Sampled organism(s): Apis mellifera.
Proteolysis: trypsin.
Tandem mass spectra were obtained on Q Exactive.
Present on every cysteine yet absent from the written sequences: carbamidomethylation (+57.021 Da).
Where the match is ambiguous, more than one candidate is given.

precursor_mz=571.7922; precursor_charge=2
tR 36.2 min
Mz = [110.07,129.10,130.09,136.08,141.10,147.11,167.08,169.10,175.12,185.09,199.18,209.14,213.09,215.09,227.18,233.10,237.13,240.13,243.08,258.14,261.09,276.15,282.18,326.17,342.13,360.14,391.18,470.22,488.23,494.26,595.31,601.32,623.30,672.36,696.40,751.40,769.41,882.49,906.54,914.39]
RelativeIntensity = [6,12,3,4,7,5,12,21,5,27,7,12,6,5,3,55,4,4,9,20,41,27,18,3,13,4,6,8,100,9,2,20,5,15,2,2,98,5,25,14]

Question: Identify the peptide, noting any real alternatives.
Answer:
1. EMIPALPDEK (0.99)

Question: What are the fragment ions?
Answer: {"y1-H2O": 129.10, "y1-NH3": 130.09, "PA-CO internal": 141.10, "y1": 147.11, "PA internal": 169.10, "PD-CO internal": 185.09, "PD internal": 213.09, "a2": 233.10, "b2-H2O": 243.08, "y2-H2O": 258.14, "b2": 261.09, "y2": 276.15, "IPA internal": 282.18, "LPD internal": 326.17, "PDE internal": 342.13, "y3": 391.18, "y4-H2O": 470.22, "y4": 488.23, "PALPD internal": 494.26, "y5": 601.32, "PALPDE internal": 623.30, "y6": 672.36, "y7-H2O": 751.40, "y7": 769.41, "y8": 882.49}